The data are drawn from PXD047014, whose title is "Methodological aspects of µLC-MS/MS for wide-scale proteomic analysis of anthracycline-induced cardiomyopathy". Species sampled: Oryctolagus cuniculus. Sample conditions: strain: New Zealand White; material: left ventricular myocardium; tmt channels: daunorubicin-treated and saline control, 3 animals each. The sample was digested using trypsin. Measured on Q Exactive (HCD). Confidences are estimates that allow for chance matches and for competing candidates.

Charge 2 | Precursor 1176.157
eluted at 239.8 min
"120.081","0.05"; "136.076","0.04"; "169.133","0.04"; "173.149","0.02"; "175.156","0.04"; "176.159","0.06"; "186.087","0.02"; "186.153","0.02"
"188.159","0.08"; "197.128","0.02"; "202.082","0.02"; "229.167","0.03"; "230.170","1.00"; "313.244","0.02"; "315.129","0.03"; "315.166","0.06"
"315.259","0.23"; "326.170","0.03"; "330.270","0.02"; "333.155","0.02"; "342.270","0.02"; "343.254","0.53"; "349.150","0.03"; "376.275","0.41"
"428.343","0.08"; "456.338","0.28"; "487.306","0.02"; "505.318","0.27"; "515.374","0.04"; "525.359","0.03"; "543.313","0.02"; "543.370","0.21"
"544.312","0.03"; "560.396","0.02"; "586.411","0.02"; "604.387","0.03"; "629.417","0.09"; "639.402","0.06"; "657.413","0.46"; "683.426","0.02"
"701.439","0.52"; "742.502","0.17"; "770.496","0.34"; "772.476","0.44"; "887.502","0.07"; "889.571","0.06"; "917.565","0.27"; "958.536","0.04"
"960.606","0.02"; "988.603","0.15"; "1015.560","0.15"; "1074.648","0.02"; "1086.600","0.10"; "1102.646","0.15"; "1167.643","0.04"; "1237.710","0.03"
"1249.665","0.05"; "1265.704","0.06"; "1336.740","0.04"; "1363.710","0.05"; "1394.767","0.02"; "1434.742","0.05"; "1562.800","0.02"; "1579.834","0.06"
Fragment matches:
376.275 y1
505.318 y2
604.387 y3
701.439 y4
772.476 y5
887.502 y6
958.536 y7
1015.560 y8
1086.600 y9
1249.665 y10
1363.710 y11
1434.742 y12
343.254 b1
456.338 b2
543.370 b3
657.413 b4
770.496 b5
917.565 b6
988.603 b7
1102.646 b8
1265.704 b9
1336.740 b10
1579.834 b13
487.306 y2-H2O
683.426 y4-H2O
525.359 b3-H2O
639.402 b4-H2O
1562.800 b13-NH3
315.259 a1
428.343 a2
515.374 a3
629.417 a4
742.502 a5
889.571 a6
960.606 a7
1074.648 a8
1237.710 a9
1167.643 precursor-NH3++
169.133 PV-CO internal
186.087 AN internal
197.128 PV internal
202.082 SN internal
315.129 AGAD internal
315.166 LSN internal
326.170 PVE internal
333.155 FAN internal
349.150 ANY internal
120.081 Imm-F
136.076 Imm-Y
230.170 cleaved tag
Peptide call: [+229.1629]-LLSNLFANYAGADAPVEK[+229.1629]
Probability correct: 99%
Modified residues: a TMT 6/10/11-plex tag on the N-terminus and a TMT 6/10/11-plex tag on K18; Molecular formula: C102[13C]8H173N23[15N]2O31; Intensity explained: 94%; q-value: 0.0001; Measured neutral mass: 2350.299 Da